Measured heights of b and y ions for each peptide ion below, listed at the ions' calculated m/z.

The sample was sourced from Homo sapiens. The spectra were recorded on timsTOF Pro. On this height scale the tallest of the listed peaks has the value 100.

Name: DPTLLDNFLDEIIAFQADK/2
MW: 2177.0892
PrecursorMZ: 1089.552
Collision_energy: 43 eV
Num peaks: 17
262.140 75 y2
314.135 54 b3
333.177 40 y3
427.219 56 b4
461.235 31 y4
540.303 69 b5
608.304 44 y5
655.330 22 b6
679.341 100 y6
792.425 45 y7
905.509 35 y8
916.441 28 b8
1029.525 50 b9
1144.552 34 b10
1386.679 4 b12
1409.731 32 y12
1499.763 17 b13

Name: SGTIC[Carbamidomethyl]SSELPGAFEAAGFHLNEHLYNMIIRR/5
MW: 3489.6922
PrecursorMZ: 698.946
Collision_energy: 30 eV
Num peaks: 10
246.108 100 b3
606.255 49 b6
608.343 71 y9^2
729.885 86 y11^2
822.330 39 b8
928.491 64 y14^2
935.414 58 b9
957.002 62 y15^2
1160.525 35 b12
1230.124 35 y21^2

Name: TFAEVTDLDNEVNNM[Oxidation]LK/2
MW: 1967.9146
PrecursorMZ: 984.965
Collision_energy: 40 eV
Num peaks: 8
249.123 52 b2
260.197 100 y2
449.203 52 b4
521.275 66 y4
548.271 53 b5
734.387 7 y6
877.430 71 b8
992.457 56 b9

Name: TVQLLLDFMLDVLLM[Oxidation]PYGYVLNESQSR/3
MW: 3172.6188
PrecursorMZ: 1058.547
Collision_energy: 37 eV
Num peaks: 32
262.151 42 y2
329.182 19 b3
390.210 21 y3
442.266 100 b4
477.242 52 y4
555.350 59 b5
606.284 64 y5
668.434 38 b6
706.844 86 y12^2
720.327 80 y6
780.362 78 y13^2
783.461 52 b7
833.411 50 y7
836.904 89 y14^2
893.446 40 y15^2
930.529 25 b8
932.480 23 y8
942.980 38 y16^2
1000.493 31 y17^2
1061.570 19 b9
1095.543 55 y9
1122.556 10 y19^2
1152.564 27 y10
1174.654 5 b10
1196.090 40 y20^2
1253.603 56 y21^2
1289.681 12 b11
1315.628 30 y11
1366.687 23 y23^2
1388.749 54 b12
1412.680 25 y12
1559.716 13 y13